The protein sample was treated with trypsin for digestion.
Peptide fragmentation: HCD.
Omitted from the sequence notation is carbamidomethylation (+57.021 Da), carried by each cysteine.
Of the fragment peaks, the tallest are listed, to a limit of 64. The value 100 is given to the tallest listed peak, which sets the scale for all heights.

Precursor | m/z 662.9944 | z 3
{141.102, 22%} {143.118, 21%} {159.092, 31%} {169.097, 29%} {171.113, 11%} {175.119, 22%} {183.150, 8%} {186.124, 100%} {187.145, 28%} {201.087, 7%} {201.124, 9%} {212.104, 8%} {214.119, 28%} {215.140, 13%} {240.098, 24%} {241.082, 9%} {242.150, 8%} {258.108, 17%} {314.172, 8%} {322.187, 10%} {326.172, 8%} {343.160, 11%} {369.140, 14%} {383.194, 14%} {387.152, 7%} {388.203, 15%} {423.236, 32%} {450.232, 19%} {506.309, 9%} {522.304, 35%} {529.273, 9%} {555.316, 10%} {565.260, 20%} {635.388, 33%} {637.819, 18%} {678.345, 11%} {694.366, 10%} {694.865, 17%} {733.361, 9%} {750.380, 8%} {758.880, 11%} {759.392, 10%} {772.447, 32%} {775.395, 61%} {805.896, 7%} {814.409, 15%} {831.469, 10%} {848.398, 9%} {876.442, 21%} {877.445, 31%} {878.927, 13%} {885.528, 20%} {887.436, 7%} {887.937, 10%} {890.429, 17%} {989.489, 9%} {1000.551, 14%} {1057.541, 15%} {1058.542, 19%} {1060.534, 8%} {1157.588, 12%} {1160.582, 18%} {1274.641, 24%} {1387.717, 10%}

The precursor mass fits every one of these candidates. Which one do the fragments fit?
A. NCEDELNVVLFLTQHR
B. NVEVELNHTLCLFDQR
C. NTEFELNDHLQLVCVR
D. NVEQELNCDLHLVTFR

Best fit: D

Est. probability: 0.99
Explained peaks:
175.119 y1
186.124 a2
201.124 int VT
214.119 b2
240.098 int EQ-H2O
258.108 int EQ
322.187 y2
343.160 b3
369.140 int EQE-H2O
387.152 int EQE
423.236 y3
522.304 y4
635.388 y5
637.819 y10^2
694.366 y11^2
694.865 y11^2 isotope
750.380 y12-NH3^2
758.880 y12^2
772.447 y6
814.409 y13-NH3^2
878.927 y14-NH3^2
885.528 y7
887.436 y14^2
887.937 y14^2 isotope
1000.551 y8
1160.582 y9
1274.641 y10
1387.717 y11